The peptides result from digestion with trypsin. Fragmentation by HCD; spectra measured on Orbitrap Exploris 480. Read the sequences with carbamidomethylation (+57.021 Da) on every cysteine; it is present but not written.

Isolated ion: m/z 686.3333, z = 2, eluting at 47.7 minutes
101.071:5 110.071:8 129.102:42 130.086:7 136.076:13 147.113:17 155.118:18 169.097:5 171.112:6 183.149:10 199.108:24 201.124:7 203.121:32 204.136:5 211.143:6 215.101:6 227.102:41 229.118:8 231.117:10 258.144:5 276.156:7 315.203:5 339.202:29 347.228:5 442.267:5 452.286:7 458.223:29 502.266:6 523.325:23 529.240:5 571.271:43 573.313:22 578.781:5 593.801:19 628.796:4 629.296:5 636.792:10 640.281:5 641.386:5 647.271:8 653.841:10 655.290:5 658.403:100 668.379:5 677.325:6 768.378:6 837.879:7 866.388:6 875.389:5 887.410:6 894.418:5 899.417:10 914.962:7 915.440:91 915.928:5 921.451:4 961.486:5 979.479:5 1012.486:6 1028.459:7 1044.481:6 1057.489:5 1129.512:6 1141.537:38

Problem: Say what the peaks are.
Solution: 147.113 is y1 +K; 276.156 is y2 +E; 915.440 is y8; 458.223 is y8++; 1044.481 is y9 +E; 1141.537 is y10 +P; 571.271 is y10++; 636.792 is y11++ +M; 231.117 is b2 +VM; 129.102 is y1-H2O; 130.086 is y1-NH3; 258.144 is y2-H2O; 203.121 is a2; 677.325 is parent-H2O++; 101.071 is immonium Q

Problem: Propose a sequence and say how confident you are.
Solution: VMPEPAQEVDEK - 90%

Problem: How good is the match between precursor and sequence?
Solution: Calculation gives m/z 686.3267, hence an error of +9.7 ppm.

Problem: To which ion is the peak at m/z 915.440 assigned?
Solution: At m/z 915.440 the ion is y8, which denotes the last 8 residues (PAQEVDEK), charge 1+.

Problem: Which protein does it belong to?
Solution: Bifunctional dihydroorotate dehydrogenase B NAD binding subunit/NADPH-dependent glutamate synthase (DWZ95_12050, A0A415N8D1, Bacteroides intestinalis), residues 278 to 289 (not unique: other genes encoding it, 1).